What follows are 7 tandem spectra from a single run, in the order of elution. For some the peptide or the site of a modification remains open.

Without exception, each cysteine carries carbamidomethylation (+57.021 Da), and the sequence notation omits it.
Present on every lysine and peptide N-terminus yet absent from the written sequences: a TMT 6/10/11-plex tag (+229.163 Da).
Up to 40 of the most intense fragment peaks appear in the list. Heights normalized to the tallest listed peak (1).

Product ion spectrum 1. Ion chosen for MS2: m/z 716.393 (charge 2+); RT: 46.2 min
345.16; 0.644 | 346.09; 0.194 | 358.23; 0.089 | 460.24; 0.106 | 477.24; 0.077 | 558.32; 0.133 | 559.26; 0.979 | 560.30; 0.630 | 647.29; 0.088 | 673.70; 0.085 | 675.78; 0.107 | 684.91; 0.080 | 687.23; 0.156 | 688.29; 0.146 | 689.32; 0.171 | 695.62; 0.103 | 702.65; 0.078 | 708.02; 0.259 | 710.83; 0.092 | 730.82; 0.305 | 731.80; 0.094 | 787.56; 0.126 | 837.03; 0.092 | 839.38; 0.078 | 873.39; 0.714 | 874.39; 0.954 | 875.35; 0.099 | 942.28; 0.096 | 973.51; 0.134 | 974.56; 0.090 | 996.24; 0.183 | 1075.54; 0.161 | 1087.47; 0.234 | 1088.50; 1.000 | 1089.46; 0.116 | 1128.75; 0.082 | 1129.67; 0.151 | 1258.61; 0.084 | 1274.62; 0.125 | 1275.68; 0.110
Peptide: QTVEADVN(deam)GLR, confident
Modified residues: deamidation on N8
Backbone bonds with an ion: 7 of 10
Marked peaks:
345.16; 0.644 = y3 | 346.09; 0.194 = ? | 358.23; 0.089 = b1 | 460.24; 0.106 = y4 | 477.24; 0.077 = ? | 558.32; 0.133 = b3 | 559.26; 0.979 = y5 | 560.30; 0.630 = ? | 647.29; 0.088 = ? | 673.70; 0.085 = ? | 675.78; 0.107 = ? | 684.91; 0.080 = ? | 687.23; 0.156 = b4 | 688.29; 0.146 = ? | 689.32; 0.171 = ? | 695.62; 0.103 = ? | 702.65; 0.078 = ? | 708.02; 0.259 = ? | 710.83; 0.092 = ? | 730.82; 0.305 = ? | 731.80; 0.094 = ? | 787.56; 0.126 = ? | 837.03; 0.092 = ? | 839.38; 0.078 = ? | 873.39; 0.714 = b6 | 874.39; 0.954 = y8 | 875.35; 0.099 = y8 13C | 942.28; 0.096 = ? | 973.51; 0.134 = y9 | 974.56; 0.090 = y9 13C | 996.24; 0.183 = ? | 1075.54; 0.161 = ? | 1087.47; 0.234 = b8 | 1088.50; 1.000 = ? | 1089.46; 0.116 = ? | 1128.75; 0.082 = ? | 1129.67; 0.151 = ? | 1258.61; 0.084 = ? | 1274.62; 0.125 = ? | 1275.68; 0.110 = ?

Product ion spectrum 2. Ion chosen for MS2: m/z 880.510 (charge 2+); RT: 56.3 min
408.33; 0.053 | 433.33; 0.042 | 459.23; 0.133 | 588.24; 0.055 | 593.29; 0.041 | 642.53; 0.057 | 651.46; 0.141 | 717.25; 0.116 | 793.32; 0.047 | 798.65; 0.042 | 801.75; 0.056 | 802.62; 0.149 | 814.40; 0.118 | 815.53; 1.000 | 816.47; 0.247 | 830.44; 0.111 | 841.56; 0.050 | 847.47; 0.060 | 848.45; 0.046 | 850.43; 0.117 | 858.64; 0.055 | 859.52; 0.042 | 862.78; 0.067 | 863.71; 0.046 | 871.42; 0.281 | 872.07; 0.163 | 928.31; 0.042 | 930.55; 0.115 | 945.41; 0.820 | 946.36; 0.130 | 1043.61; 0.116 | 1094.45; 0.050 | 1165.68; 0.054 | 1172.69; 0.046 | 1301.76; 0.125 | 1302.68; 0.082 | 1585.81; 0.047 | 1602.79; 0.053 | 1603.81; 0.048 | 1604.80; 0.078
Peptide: NDEELN(deam)KLLGR, confident
Modified residues: deamidation on N6
Backbone bonds with an ion: 7 of 10
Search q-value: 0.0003
Marked peaks:
408.33; 0.053 = y5++ | 433.33; 0.042 = ? | 459.23; 0.133 = b2 | 588.24; 0.055 = b3 | 593.29; 0.041 = ? | 642.53; 0.057 = y9-H2O++ | 651.46; 0.141 = y9++ | 717.25; 0.116 = b4 | 793.32; 0.047 = ? | 798.65; 0.042 = y5-NH3 | 801.75; 0.056 = ? | 802.62; 0.149 = ? | 814.40; 0.118 = ? | 815.53; 1.000 = y5 | 816.47; 0.247 = y5 13C | 830.44; 0.111 = b5 | 841.56; 0.050 = ? | 847.47; 0.060 = ? | 848.45; 0.046 = ? | 850.43; 0.117 = ? | 858.64; 0.055 = ? | 859.52; 0.042 = ? | 862.78; 0.067 = ? | 863.71; 0.046 = ? | 871.42; 0.281 = precursor-H2O++ | 872.07; 0.163 = ? | 928.31; 0.042 = b6-NH3 | 930.55; 0.115 = y6 | 945.41; 0.820 = b6 | 946.36; 0.130 = b6 13C | 1043.61; 0.116 = y7 | 1094.45; 0.050 = ? | 1165.68; 0.054 = ? | 1172.69; 0.046 = y8 | 1301.76; 0.125 = y9 | 1302.68; 0.082 = b7 | 1585.81; 0.047 = b10 | 1602.79; 0.053 = ? | 1603.81; 0.048 = ? | 1604.80; 0.078 = ?

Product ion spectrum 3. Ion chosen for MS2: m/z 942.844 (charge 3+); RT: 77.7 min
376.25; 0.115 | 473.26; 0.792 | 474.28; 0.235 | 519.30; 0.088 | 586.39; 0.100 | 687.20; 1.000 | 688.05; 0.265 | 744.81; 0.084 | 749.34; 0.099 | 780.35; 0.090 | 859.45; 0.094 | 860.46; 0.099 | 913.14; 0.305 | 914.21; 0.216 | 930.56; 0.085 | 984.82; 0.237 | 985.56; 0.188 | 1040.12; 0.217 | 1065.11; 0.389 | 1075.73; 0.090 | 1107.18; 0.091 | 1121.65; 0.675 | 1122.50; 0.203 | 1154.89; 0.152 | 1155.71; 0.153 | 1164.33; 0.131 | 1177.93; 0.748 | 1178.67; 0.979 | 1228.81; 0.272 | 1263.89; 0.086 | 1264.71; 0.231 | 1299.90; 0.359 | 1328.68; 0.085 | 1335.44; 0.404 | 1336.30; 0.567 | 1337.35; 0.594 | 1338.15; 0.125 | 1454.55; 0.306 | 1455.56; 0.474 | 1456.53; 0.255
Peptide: none found

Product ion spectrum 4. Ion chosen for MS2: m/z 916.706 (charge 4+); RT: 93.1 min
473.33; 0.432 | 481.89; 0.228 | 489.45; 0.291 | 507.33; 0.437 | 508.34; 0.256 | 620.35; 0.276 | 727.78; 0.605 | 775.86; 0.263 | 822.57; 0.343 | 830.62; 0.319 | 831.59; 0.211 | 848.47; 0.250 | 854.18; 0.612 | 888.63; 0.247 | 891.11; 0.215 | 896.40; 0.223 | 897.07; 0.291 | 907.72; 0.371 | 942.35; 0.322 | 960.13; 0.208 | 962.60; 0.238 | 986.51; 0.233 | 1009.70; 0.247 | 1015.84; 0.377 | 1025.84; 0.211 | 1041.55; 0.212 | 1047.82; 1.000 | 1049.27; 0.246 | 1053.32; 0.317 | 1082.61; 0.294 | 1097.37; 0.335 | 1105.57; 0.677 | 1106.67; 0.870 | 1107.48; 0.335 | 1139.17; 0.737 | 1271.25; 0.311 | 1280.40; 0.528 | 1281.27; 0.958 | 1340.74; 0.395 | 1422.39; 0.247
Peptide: CPETLFQPSFIGM(ox)ESAGIHETTYN(deam)SIMK, doubtful; else CPETLFQ(deam)PSFIGM(ox)ESAGIHETTYNSIMK, doubtful; else CPETLFQP(ox)SFIGMESAGIHETTYN(deam)SIMK, doubtful
Marked peaks for the leading candidate:
473.33; 0.432 = ? | 481.89; 0.228 = ? | 489.45; 0.291 = b6++ or y2-H2O | 507.33; 0.437 = y2 | 508.34; 0.256 = ? | 620.35; 0.276 = y3 | 727.78; 0.605 = ? | 775.86; 0.263 = ? | 822.57; 0.343 = y5 | 830.62; 0.319 = b5 | 831.59; 0.211 = b5 13C | 848.47; 0.250 = ? | 854.18; 0.612 = y21+++ | 888.63; 0.247 = ? | 891.11; 0.215 = ? | 896.40; 0.223 = y22+++ | 897.07; 0.291 = ? | 907.72; 0.371 = ? | 942.35; 0.322 = b14++ | 960.13; 0.208 = ? | 962.60; 0.238 = ? | 986.51; 0.233 = ? | 1009.70; 0.247 = ? | 1015.84; 0.377 = ? | 1025.84; 0.211 = ? | 1041.55; 0.212 = ? | 1047.82; 1.000 = ? | 1049.27; 0.246 = y17-H2O++ or b17++ | 1053.32; 0.317 = ? | 1082.61; 0.294 = ? | 1097.37; 0.335 = ? | 1105.57; 0.677 = b7 | 1106.67; 0.870 = ? | 1107.48; 0.335 = ? | 1139.17; 0.737 = ? | 1271.25; 0.311 = ? | 1280.40; 0.528 = y21++ | 1281.27; 0.958 = ? | 1340.74; 0.395 = ? | 1422.39; 0.247 = ?

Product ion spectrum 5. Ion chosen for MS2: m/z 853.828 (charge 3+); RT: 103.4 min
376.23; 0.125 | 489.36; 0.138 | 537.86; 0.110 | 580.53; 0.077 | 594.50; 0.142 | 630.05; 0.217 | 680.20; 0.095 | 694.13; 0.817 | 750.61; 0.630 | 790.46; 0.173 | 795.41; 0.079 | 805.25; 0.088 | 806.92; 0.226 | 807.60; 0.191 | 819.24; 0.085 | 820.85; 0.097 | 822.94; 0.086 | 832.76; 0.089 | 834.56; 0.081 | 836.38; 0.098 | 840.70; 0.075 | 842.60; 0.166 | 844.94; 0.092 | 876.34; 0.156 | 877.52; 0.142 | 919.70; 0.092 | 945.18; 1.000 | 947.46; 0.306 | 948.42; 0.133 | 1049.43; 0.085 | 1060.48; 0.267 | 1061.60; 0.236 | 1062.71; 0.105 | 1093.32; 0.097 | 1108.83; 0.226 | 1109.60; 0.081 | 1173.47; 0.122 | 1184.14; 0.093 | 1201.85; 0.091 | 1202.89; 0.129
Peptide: E(me)KMVGGIAQIIAAQEEMLR, doubtful
Marked peaks:
376.23; 0.125 = ? | 489.36; 0.138 = ? | 537.86; 0.110 = b6++ | 580.53; 0.077 = ? | 594.50; 0.142 = b7++ | 630.05; 0.217 = b8++ | 680.20; 0.095 = ? | 694.13; 0.817 = b9++ | 750.61; 0.630 = b10++ | 790.46; 0.173 = ? | 795.41; 0.079 = ? | 805.25; 0.088 = y6 | 806.92; 0.226 = b11++ | 807.60; 0.191 = ? | 819.24; 0.085 = ? | 820.85; 0.097 = ? | 822.94; 0.086 = ? | 832.76; 0.089 = ? | 834.56; 0.081 = ? | 836.38; 0.098 = ? | 840.70; 0.075 = y16-H2O++ | 842.60; 0.166 = b12++ | 844.94; 0.092 = ? | 876.34; 0.156 = y7 | 877.52; 0.142 = ? | 919.70; 0.092 = ? | 945.18; 1.000 = ? | 947.46; 0.306 = y8 | 948.42; 0.133 = y8 13C | 1049.43; 0.085 = ? | 1060.48; 0.267 = y9 | 1061.60; 0.236 = ? | 1062.71; 0.105 = ? | 1093.32; 0.097 = ? | 1108.83; 0.226 = ? | 1109.60; 0.081 = ? | 1173.47; 0.122 = y10 | 1184.14; 0.093 = b18-H2O++ | 1201.85; 0.091 = ? | 1202.89; 0.129 = ?

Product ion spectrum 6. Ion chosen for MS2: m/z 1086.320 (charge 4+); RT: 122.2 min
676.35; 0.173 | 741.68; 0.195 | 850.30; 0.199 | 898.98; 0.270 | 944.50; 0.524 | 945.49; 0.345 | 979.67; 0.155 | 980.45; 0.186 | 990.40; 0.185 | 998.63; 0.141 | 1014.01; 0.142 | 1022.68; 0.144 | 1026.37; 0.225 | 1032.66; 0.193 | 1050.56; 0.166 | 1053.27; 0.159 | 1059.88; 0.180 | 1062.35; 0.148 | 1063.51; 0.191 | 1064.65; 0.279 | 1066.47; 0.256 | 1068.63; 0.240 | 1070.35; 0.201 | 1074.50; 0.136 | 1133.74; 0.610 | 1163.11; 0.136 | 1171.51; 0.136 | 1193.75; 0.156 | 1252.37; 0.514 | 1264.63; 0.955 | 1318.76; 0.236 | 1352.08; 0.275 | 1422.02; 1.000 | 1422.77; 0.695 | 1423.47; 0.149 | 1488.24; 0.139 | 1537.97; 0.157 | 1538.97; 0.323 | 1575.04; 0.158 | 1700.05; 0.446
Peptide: N(deam)GSITQIPILTMPNDDITHPIPDLTGYITEGQIYVDR selected as M+1, tentative
Marked peaks:
676.35; 0.173 = ? | 741.68; 0.195 = ? | 850.30; 0.199 = y7 | 898.98; 0.270 = ? | 944.50; 0.524 = b7 | 945.49; 0.345 = b7 13C | 979.67; 0.155 = y8 | 980.45; 0.186 = ? | 990.40; 0.185 = ? | 998.63; 0.141 = ? | 1014.01; 0.142 = ? | 1022.68; 0.144 = ? | 1026.37; 0.225 = ? | 1032.66; 0.193 = ? | 1050.56; 0.166 = ? | 1053.27; 0.159 = ? | 1059.88; 0.180 = ? | 1062.35; 0.148 = ? | 1063.51; 0.191 = y9-NH3 or y28+++ | 1064.65; 0.279 = ? | 1066.47; 0.256 = ? | 1068.63; 0.240 = ? | 1070.35; 0.201 = ? | 1074.50; 0.136 = ? | 1133.74; 0.610 = ? | 1163.11; 0.136 = ? | 1171.51; 0.136 = ? | 1193.75; 0.156 = y10 | 1252.37; 0.514 = ? | 1264.63; 0.955 = ? | 1318.76; 0.236 = ? | 1352.08; 0.275 = ? | 1422.02; 1.000 = y25++ | 1422.77; 0.695 = ? | 1423.47; 0.149 = ? | 1488.24; 0.139 = ? | 1537.97; 0.157 = y27++ | 1538.97; 0.323 = ? | 1575.04; 0.158 = b27++ | 1700.05; 0.446 = ?

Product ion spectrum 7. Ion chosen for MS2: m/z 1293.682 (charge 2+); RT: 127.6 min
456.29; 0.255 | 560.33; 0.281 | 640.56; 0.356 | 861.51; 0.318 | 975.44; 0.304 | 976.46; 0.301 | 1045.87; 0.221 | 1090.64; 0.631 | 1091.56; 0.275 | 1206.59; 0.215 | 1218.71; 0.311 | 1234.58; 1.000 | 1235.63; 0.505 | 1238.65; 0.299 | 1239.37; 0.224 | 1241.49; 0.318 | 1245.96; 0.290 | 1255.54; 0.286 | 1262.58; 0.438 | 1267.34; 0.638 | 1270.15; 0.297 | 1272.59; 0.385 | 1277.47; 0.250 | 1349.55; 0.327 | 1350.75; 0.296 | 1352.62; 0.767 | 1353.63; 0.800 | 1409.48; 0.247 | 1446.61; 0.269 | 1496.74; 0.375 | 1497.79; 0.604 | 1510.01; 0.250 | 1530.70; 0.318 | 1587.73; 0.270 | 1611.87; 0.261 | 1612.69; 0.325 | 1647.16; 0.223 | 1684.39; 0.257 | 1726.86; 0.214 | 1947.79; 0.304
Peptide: LLLAGYDDFN(deam)CNVWDALK, confident
Modified residues: deamidation on N10
Backbone bonds with an ion: 9 of 17
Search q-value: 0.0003
Marked peaks:
456.29; 0.255 = b2 | 560.33; 0.281 = y3 | 640.56; 0.356 = b4 | 861.51; 0.318 = y5 | 975.44; 0.304 = b7 | 976.46; 0.301 = ? | 1045.87; 0.221 = ? | 1090.64; 0.631 = b8 | 1091.56; 0.275 = b8 13C | 1206.59; 0.215 = ? | 1218.71; 0.311 = ? | 1234.58; 1.000 = y8 | 1235.63; 0.505 = y8 13C | 1238.65; 0.299 = ? | 1239.37; 0.224 = ? | 1241.49; 0.318 = ? | 1245.96; 0.290 = ? | 1255.54; 0.286 = ? | 1262.58; 0.438 = ? | 1267.34; 0.638 = ? | 1270.15; 0.297 = ? | 1272.59; 0.385 = ? | 1277.47; 0.250 = ? | 1349.55; 0.327 = y9 | 1350.75; 0.296 = ? | 1352.62; 0.767 = b10 | 1353.63; 0.800 = b10 13C | 1409.48; 0.247 = ? | 1446.61; 0.269 = ? | 1496.74; 0.375 = y10 | 1497.79; 0.604 = ? | 1510.01; 0.250 = ? | 1530.70; 0.318 = ? | 1587.73; 0.270 = ? | 1611.87; 0.261 = y11 | 1612.69; 0.325 = y11 13C | 1647.16; 0.223 = ? | 1684.39; 0.257 = ? | 1726.86; 0.214 = y12 | 1947.79; 0.304 = ?

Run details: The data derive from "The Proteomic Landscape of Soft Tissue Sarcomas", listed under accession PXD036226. Sample source (organism): Homo sapiens. Proteolysis: trypsin. Mass spectrometer Orbitrap Fusion Lumos, fragmentation CID. Fragment tolerance: 0.5 m/z.